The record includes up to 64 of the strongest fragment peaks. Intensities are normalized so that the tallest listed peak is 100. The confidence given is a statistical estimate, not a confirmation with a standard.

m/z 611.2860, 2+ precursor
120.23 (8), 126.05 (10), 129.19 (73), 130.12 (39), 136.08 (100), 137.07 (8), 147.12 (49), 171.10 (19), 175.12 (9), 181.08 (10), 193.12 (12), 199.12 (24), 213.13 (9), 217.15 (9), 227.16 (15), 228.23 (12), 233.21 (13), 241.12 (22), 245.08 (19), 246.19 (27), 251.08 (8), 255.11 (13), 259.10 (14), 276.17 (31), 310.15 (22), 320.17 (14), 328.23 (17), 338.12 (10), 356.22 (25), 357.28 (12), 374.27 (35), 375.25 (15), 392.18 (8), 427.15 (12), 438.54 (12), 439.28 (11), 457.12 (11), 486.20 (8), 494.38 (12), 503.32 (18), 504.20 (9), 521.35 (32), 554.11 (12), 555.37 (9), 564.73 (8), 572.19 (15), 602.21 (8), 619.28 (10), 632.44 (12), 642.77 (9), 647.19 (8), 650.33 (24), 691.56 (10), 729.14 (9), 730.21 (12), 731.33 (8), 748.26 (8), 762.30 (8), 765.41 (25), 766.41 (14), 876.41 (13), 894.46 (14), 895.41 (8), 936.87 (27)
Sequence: [Ammonia-loss]-QSEEDEFKVK [very strong, 99%]
Elemental formula: C53H80N12O21
Theoretical neutral mass: 1220.5561 Da
Bonds covered: 8 of 9
Order not shown by the fragments: Q1-S2
Fragment assignments:
ion	m/z
Imm-F	120.23
y1-H2O	129.19
y1	147.12
a2	171.10
b2-H2O	181.08
b2	199.12
y2	246.19
b3-H2O	310.15
b3	328.23
y3	374.27
b4	457.12
y4-H2O	503.32
y4	521.35
b5-H2O	554.11
b5	572.19
p-H2O^2	602.21
y5	650.33
y6-NH3	748.26
y6	765.41
y6 iso1	766.41
y7-H2O	876.41
y7	894.46
y7 iso1	895.41

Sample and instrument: Sample organism: Mus musculus. The study asks how inhibiting Hsp90 in the spinal cord changes mu-opioid receptor signaling and morphine pain relief in mice. For proteomics, spinal cord lysates from mice treated intrathecally with the Hsp90 inhibitor 17-AAG or with vehicle (3 mice each) were compared by label-free quantitative proteomics. Recorded for this sample: material: spinal cord lysate; extract: SDS-PAGE gel slice, in-gel trypsin digest. Acquisition was done on Orbitrap Fusion Lumos. MS2 resolution: low (0.5 m/z tolerance).